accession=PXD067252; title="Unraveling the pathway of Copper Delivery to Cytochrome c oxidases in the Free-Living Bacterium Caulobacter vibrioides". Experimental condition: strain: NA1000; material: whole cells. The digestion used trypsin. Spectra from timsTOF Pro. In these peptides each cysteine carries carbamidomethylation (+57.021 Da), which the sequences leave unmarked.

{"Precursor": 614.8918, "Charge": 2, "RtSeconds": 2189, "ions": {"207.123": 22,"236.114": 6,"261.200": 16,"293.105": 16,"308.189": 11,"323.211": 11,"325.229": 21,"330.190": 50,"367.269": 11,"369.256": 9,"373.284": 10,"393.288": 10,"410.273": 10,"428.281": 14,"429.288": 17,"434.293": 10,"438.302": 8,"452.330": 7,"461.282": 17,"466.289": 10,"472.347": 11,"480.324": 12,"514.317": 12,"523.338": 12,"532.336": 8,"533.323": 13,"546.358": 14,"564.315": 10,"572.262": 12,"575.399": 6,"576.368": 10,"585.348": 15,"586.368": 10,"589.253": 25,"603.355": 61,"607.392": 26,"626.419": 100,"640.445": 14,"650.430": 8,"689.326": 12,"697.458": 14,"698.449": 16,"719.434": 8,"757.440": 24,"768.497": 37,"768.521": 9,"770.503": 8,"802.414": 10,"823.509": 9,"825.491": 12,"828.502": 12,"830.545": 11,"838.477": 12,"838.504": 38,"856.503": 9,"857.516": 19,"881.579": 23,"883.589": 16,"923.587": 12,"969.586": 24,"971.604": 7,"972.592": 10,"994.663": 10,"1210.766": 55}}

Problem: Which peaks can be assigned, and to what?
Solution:
m/z 373.284: y3+
m/z 472.347: y4+
m/z 626.419: y6+
m/z 697.458: y7+
m/z 768.497: y8+
m/z 881.579: y9+
m/z 994.663: y10+
m/z 546.358: y11++
m/z 461.282: b4+
m/z 603.355: b6+
m/z 757.440: b8+
m/z 856.503: b9+
m/z 969.586: b10+
m/z 330.190: b3-H2O+
m/z 514.317: b5-H2O+
m/z 585.348: b6-H2O+
m/z 838.504: b9-H2O+
m/z 207.123: a2+
m/z 828.502: a9+

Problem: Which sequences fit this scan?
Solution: HPILAAPGVLLK
Confidence: 0.99
Next best: none in contention